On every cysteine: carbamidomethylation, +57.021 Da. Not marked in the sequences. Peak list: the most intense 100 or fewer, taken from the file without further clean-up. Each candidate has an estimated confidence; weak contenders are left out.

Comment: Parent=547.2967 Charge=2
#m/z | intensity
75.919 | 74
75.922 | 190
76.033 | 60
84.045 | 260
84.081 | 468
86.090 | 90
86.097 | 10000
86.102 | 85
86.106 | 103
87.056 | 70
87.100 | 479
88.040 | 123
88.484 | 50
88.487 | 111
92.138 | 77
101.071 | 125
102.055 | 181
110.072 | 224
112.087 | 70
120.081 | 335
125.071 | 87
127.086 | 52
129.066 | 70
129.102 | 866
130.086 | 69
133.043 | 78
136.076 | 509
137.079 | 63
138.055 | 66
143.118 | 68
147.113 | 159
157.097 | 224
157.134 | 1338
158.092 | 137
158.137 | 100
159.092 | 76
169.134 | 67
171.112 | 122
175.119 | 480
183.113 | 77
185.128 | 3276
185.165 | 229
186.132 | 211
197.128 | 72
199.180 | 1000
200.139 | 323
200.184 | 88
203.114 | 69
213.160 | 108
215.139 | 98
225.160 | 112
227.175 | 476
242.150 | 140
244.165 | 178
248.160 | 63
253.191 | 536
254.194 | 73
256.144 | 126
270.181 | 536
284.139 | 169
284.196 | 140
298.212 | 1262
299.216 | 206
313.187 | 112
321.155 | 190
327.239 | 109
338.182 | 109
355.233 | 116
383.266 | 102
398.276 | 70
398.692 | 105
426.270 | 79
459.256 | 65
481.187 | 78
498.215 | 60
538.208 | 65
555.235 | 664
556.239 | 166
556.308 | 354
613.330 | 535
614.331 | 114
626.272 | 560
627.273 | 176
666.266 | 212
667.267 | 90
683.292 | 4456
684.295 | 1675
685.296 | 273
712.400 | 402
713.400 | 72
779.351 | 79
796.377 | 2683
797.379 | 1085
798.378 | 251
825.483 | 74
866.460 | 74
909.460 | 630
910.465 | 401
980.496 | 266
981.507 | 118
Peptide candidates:
1. LAILGAGCYR [confident]
Theoretical neutral mass: 1092.5750 Da
Precursor mass error: +3.5 ppm
Intensity explained: 78%
Organism: Methanothermobacter thermautotrophicus
Order not fixed by the main ion series: none
Identified fragments:
| m/z | ion |
|---|---|
| 86.097 | L/I immonium |
| 683.292 | y6 |
| 185.128 | b2 |
| 796.377 | y7 |
| 684.295 | y6 isotope |
| 157.134 | a2 |
| 298.212 | b3 |
| 797.379 | y7 isotope |
| 199.180 | IL-CO internal |
| 555.235 | y4 |
| 909.460 | y8 |
| 626.272 | y5 |
| 136.076 | Y immonium |
| 175.119 | y1 |
| 227.175 | IL internal |
| 910.465 | y8 isotope |
| 685.296 | y6 2nd isotope |
| 980.496 | y9 |
| 798.378 | y7 2nd isotope |
| 666.266 | y6-NH3 |
| 186.132 | b2 isotope |
| 299.216 | b3 isotope |
| 321.155 | y2-NH3 |
| 627.273 | y5 isotope |
| 556.239 | y4 isotope |
| 284.196 | ILG internal |
| 242.150 | LGA internal |
| 158.092 | y1-NH3 |
| 101.071 | GA-CO internal |
| 171.112 | LG internal |
| 981.507 | y9 isotope |
| 355.233 | AILG internal |
| 338.182 | y2 |
| 398.692 | y7^2+ |
| 158.137 | a2 isotope |
| 667.267 | y6-NH3 isotope |
| 200.184 | IL-CO internal isotope |
| 779.351 | y7-NH3 |
| 133.043 | C(cam) immonium |
| 481.187 | y3-NH3 |
| 129.066 | GA internal |
| 112.087 | R-NH3 immonium |
| 143.118 | LG-CO internal |
| 538.208 | y4-NH3 |
| 137.079 | Y immonium isotope |
| 498.215 | y3 |

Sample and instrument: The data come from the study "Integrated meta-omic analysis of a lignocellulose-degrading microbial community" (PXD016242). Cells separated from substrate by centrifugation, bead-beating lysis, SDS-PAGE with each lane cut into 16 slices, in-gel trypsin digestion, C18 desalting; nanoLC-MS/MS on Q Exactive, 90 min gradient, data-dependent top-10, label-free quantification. Sample conditions: organism: SEM1b microbial consortium (Ruminiclostridium thermocellum, Coprothermobacter proteolyticus, Methanothermobacter thermautotrophicus and others); material: cells from culture; medium: spruce cellulose medium; time: 23 h. Proteolysis: trypsin. Recorded with HCD fragmentation (instrument: Q Exactive).